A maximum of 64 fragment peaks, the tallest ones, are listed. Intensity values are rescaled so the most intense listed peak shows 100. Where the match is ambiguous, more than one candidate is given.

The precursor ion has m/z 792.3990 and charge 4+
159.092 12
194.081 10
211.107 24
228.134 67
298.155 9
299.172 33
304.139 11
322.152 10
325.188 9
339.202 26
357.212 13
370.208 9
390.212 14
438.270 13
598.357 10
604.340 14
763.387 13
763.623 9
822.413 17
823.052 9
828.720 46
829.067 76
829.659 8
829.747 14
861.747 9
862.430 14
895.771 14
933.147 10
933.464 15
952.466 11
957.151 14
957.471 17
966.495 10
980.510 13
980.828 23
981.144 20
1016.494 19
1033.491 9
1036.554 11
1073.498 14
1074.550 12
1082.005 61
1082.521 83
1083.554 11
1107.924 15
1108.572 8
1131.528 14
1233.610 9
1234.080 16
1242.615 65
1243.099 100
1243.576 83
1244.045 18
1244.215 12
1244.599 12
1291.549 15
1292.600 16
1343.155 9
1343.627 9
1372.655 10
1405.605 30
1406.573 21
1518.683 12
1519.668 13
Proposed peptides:
#1 VQAALTVPSHPYGITLLNC(+57.02)DGHSMTLGWK - 99%
Elemental formula: C141H220N38O41S2
Calculated mass: 3165.5740 Da
Precursor error: -2.2 ppm
Intensity explained: 41%
Cleavages seen: 15 of 28
Taxon: Mus musculus
Peaks accounted for:
159.09,imm(W)
211.11,b2-NH3
228.13,b2
299.17,b3
304.14,int PSH-H2O
322.15,int PSH
357.21,int AALT
370.21,b4
390.21,y3
604.34,y5
822.41,y7
828.72,y22(3+)
861.75,y23(3+)
933.15,y25(3+)
1016.49,y9
1033.49,y18(2+)
1073.50,y19-NH3(2+)
1082.01,y19(2+)
1131.53,y10
1233.61,y22-H2O(2+)
1234.08,y22-NH3(2+)
1242.62,y22(2+)
1291.55,y11
1405.61,y12
1518.68,y13

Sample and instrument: The biological source of the sample is Mus musculus. Experimental condition: material: tibialis anterior muscle (pooled); extract: diGly (K-ε-GG) ubiquitin remnant peptide enrichment. Protein digestion was performed with trypsin. The fragmentation method was HCD, and the measurements were made on Orbitrap Fusion Lumos.